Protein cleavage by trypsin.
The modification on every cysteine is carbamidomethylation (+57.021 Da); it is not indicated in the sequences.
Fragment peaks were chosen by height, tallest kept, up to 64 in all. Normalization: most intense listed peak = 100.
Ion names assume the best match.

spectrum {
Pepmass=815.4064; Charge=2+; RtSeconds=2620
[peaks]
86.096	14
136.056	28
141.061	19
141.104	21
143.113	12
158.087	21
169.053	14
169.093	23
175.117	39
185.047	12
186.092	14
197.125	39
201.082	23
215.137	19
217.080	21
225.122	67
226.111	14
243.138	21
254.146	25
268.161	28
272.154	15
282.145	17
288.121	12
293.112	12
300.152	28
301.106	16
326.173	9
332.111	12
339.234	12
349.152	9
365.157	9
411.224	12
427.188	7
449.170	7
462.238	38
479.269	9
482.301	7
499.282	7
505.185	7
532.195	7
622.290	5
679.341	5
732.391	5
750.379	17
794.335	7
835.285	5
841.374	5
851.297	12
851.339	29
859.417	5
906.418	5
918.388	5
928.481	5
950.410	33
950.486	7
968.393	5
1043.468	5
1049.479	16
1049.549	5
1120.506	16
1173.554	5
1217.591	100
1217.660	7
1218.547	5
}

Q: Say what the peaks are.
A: 175.117 [y1]; 462.238 [y4]; 794.335 [y7]; 851.339 [y8]; 950.410 [y9]; 1049.479 [y10]; 1120.506 [y11]; 1217.591 [y12]; 243.138 [b2]; 300.152 [b3]; 158.087 [y1-NH3]; 225.122 [b2-H2O]; 282.145 [b3-H2O]; 215.137 [a2]; 272.154 [a3]; 217.080 [internal TD]; 288.121 [internal DAT]; 86.096 [immonium L/I]

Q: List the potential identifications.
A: ELGIPAVVGCGDATDR
Conf.: very strong, 99%

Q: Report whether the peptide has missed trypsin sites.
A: There are none.